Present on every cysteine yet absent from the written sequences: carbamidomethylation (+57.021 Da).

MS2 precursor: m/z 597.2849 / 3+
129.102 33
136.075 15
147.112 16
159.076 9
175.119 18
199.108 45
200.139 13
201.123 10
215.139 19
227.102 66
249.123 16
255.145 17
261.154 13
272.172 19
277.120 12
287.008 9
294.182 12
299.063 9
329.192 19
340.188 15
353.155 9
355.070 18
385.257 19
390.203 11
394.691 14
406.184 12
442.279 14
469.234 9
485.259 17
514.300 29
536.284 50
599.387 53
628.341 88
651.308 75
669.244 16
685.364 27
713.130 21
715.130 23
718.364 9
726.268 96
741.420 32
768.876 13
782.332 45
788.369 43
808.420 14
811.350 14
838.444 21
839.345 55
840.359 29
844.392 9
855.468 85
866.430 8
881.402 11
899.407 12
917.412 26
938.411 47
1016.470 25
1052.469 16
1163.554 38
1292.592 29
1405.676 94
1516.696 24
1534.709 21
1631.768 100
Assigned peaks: 1631.768 = y14, 1405.676 = y12, 651.308 = y6, 536.284 = y5, 788.369 = y7, 1163.554 = y10, 129.102 = y1-H2O, 1292.592 = y11, 917.412 = y8, 1016.470 = y9, 1516.696 = y13-H2O, 1534.709 = y13, 147.112 = y1, 340.188 = int. PEI, 394.691 = y7(2+), 294.182 = y2, 899.407 = y8-H2O, 390.203 = int. IEF, 159.076 = b2
Proposed peptides:
* GTPEIEFVEHN[Deamidated]GANFK: near certain
Modifications: deamidation on N11
Elemental formula: C80H116N20O27
Monoisotopic mass: 1788.8319 Da
Mass error: +0.6 ppm
Cleavages seen: 12 of 15
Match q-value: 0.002
Organism: Candida albicans
Measured neutral mass: 1788.833 Da

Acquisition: Derived from Candida albicans. Experimental condition: strain: T0; genotype: wild type; material: cells; medium: YPD; time: exponential phase (OD 1.0-1.5). Digestion enzyme: trypsin. The spectra were recorded on Q Exactive.